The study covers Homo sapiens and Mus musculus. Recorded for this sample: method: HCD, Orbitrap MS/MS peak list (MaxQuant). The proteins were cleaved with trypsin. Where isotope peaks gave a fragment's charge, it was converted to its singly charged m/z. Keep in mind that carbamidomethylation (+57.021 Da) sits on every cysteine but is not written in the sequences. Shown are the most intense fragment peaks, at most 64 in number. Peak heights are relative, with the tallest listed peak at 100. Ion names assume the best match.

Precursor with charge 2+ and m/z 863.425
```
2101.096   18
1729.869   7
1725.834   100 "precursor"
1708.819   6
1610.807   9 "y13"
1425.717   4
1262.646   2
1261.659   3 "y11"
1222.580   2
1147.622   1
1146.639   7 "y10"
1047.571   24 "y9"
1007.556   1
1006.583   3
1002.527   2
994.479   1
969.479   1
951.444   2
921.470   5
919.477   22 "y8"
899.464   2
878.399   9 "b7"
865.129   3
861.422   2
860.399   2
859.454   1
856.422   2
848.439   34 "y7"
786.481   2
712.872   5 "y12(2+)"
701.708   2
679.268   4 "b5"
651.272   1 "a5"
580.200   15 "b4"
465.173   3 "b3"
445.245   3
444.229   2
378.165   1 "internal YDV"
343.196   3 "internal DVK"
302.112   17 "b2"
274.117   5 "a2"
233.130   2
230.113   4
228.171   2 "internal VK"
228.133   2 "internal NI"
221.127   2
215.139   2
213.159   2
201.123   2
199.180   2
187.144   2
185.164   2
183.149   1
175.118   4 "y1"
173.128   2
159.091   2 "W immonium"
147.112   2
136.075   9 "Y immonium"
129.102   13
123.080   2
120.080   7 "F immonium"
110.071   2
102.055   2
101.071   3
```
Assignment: DWYDVKAPAMFNIR [0.99]
Modified residues: none; Monoisotopic mass: 1724.8345 Da; Explained intensity: 70%; Neutral mass: 1724.835 Da; Order not shown by the fragments: P8-I13